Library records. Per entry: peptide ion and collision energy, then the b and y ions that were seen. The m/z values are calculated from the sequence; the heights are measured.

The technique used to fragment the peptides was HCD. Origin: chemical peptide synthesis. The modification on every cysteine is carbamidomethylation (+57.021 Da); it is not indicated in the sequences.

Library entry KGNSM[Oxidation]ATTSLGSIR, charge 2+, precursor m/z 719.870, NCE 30
175.119 (500) = y1, 300.167 (166) = b3, 432.257 (416) = y4, 545.341 (166) = y5, 632.373 (250) = y6, 733.420 (666) = y7
834.468 (833) = y8, 905.505 (999) = y9, 1052.541 (333) = y10, 1139.573 (166) = y11, 1151.536 (83) = b12, 1253.615 (83) = y12
1310.637 (583) = y13

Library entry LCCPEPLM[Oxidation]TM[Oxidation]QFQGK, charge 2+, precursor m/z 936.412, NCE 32
147.113 (43) = y1, 204.134 (326) = y2, 274.122 (999) = b2, 332.193 (152) = y3, 434.153 (532) = b3, 479.261 (185) = y4
606.791 (510) = y10 2+, 607.320 (141) = y5, 660.248 (98) = b5, 719.839 (239) = y12 2+, 754.355 (130) = y6, 799.854 (195) = y13 2+
855.403 (228) = y7, 870.385 (22) = b7, 1002.438 (174) = y8, 1017.420 (22) = b8, 1115.522 (43) = y9, 1212.575 (793) = y10
1341.618 (54) = y11, 1438.671 (489) = y12, 1598.701 (54) = y13

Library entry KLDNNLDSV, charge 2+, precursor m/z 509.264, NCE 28
118.086 (370) = y1, 205.118 (749) = y2, 242.186 (60) = b2, 293.153 (30) = b5 2+, 320.145 (60) = y3, 349.695 (30) = b6 2+
357.213 (110) = b3, 407.209 (40) = b7 2+, 450.725 (60) = b8 2+, 471.256 (70) = b4, 585.299 (340) = b5, 698.383 (360) = b6
813.410 (999) = b7, 900.442 (440) = b8

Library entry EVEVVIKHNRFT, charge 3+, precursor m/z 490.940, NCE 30
120.066 (170) = y1, 229.118 (300) = b2, 337.672 (130) = y5 2+, 358.161 (20) = b3, 401.720 (340) = y6 2+, 423.235 (30) = y3
458.262 (500) = y7 2+, 507.796 (989) = y8 2+, 537.278 (200) = y4, 557.330 (689) = y9 2+, 621.851 (999) = y10 2+, 671.385 (90) = y11 2+
674.337 (609) = y5, 676.378 (50) = b11 2+, 802.432 (300) = y6, 915.516 (130) = y7, 1014.584 (40) = y8

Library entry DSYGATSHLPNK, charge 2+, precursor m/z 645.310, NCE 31
147.113 (100) = y1, 203.066 (140) = b2, 261.156 (120) = y2, 358.208 (999) = y3, 366.130 (50) = b3, 398.719 (30) = y7 2+
423.151 (140) = b4, 434.238 (60) = y8 2+, 462.749 (230) = y9 2+, 471.293 (210) = y4, 494.188 (60) = b5, 544.280 (410) = y10 2+
587.796 (100) = y11 2+, 595.236 (30) = b6, 608.352 (90) = y5, 682.268 (10) = b7, 695.383 (190) = y6, 796.431 (340) = y7
819.327 (160) = b8, 867.468 (190) = y8, 924.490 (669) = y9, 932.411 (250) = b9, 1029.464 (10) = b10, 1087.553 (110) = y10
1143.506 (30) = b11

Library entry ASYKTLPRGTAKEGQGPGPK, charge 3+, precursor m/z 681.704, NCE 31
147.113 (20) = y1, 159.076 (40) = b2, 244.166 (70) = y2, 292.164 (130) = y6 2+, 301.187 (20) = y3, 398.240 (70) = y4
449.243 (20) = y9 2+, 450.235 (20) = b4, 455.261 (50) = y5, 459.264 (20) = b8 2+, 551.282 (40) = b5, 637.864 (20) = b12 2+
640.341 (80) = y7, 664.366 (40) = b6, 690.373 (240) = y14 2+, 702.386 (20) = b13 2+, 746.915 (230) = y15 2+, 769.384 (60) = y8
797.439 (999) = y16 2+, 823.436 (20) = b16 2+, 861.487 (350) = y17 2+, 897.479 (20) = y9, 900.474 (20) = b18 2+, 943.018 (110) = y18 2+
986.534 (20) = y19 2+, 1126.585 (10) = y12

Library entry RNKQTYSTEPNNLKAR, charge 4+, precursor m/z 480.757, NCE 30
175.119 (70) = y1, 244.171 (60) = y4 2+, 246.156 (260) = y2, 264.156 (90) = b4 2+, 271.151 (130) = b2, 301.193 (60) = y5 2+
314.680 (160) = b5 2+, 374.251 (569) = y3, 396.212 (130) = b6 2+, 399.246 (340) = b3, 406.741 (999) = y7 2+, 465.241 (60) = y12 3+
471.262 (70) = y8 2+, 487.335 (240) = y4, 490.251 (80) = b8 2+, 521.786 (190) = y9 2+, 527.305 (190) = b4, 554.773 (240) = b9 2+
565.302 (809) = y10 2+, 601.378 (200) = y5, 603.299 (60) = b10 2+, 628.353 (100) = b5, 646.833 (300) = y11 2+, 660.321 (170) = b11 2+
697.357 (130) = y12 2+, 715.421 (80) = y6, 717.342 (90) = b12 2+, 812.474 (649) = y7, 941.516 (70) = y8, 1129.596 (90) = y10

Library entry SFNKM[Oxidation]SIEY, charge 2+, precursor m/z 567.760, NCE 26
182.081 (999) = y1, 235.108 (240) = b2, 311.124 (150) = y2, 349.151 (30) = b3, 412.702 (50) = b7 2+, 424.208 (30) = y3
450.710 (30) = y7 2+, 477.223 (180) = b8 2+, 524.244 (30) = y8 2+, 624.281 (80) = b5, 658.275 (30) = y5, 711.313 (240) = b6
786.370 (70) = y6, 824.397 (490) = b7, 900.413 (460) = y7, 953.440 (519) = b8